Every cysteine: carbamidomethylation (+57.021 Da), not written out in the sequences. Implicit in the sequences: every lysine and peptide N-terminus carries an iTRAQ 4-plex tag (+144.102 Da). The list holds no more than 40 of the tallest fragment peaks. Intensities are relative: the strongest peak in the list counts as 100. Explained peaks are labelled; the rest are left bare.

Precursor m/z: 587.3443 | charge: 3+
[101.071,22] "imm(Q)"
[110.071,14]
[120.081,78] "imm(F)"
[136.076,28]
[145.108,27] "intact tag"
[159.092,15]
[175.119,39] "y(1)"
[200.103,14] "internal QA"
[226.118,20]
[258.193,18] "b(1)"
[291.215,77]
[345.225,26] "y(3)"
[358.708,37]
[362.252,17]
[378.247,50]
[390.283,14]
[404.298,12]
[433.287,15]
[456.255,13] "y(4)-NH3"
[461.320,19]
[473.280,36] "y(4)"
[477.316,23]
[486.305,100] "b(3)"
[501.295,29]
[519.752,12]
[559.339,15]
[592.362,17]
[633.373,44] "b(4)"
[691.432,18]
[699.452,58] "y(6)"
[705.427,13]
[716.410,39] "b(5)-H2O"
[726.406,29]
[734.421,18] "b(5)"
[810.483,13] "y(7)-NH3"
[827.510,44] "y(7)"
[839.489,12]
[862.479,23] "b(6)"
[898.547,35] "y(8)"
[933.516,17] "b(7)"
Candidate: LLDFTQAQLLQGLR
Certainty: 99%
Modifications: only the fixed ones
Chemical formula: C77[13C]3H134N21[15N]O22
Calculated mass: 1759.0114 Da
Precursor error: -0.2 ppm
Matched intensity: 58%
Bonds covered: 10 of 13
Neutral mass: 1759.011 Da

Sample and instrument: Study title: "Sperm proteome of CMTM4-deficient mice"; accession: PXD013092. The origin of the sample is Mus musculus. Sample conditions: material: sperm; itraq mix: Cmtm4 knockout and wild type. Digestion: trypsin. The spectra were recorded on Q Exactive.